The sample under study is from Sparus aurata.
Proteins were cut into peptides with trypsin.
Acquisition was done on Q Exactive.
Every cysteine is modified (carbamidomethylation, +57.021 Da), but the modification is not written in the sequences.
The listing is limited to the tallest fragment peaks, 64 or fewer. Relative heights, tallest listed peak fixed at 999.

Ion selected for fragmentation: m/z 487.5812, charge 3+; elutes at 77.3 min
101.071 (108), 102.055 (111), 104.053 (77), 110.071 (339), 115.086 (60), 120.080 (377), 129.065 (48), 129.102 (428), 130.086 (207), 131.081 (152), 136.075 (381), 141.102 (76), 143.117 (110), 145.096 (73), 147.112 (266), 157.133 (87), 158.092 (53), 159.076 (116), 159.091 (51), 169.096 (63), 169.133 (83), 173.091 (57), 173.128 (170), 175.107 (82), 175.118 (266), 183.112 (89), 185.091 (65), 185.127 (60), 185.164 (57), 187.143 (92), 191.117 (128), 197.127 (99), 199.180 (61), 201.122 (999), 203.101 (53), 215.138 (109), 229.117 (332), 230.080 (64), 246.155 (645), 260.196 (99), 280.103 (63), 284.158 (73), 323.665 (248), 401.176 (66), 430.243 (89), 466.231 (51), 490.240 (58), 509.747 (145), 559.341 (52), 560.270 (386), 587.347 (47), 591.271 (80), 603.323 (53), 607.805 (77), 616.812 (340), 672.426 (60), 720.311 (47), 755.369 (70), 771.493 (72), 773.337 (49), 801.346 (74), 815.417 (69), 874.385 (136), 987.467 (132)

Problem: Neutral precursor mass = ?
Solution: 1459.722 Da; that is (m/z − 1.00728) times 3.

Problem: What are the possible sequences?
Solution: DLLTSIGDERDAR, confident, 99%

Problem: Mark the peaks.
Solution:
mz,ion
201.122,a2
246.155,y2
560.270,y10 2+
616.812,y11 2+
229.117,b2
175.118,y1
323.665,y5 2+
509.747,y9 2+
102.055,Imm-E
215.138,int LT
197.127,int LT-H2O
187.143,int LT-CO
607.805,y11-H2O 2+
801.346,y7-NH3
815.417,b8
401.176,y7-NH3 2+
158.092,y1-NH3
466.231,y8 2+

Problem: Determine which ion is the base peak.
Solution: The peak at m/z 201.122 comes from a2, that is, the first 2 residues (DL), charge 1+, minus CO.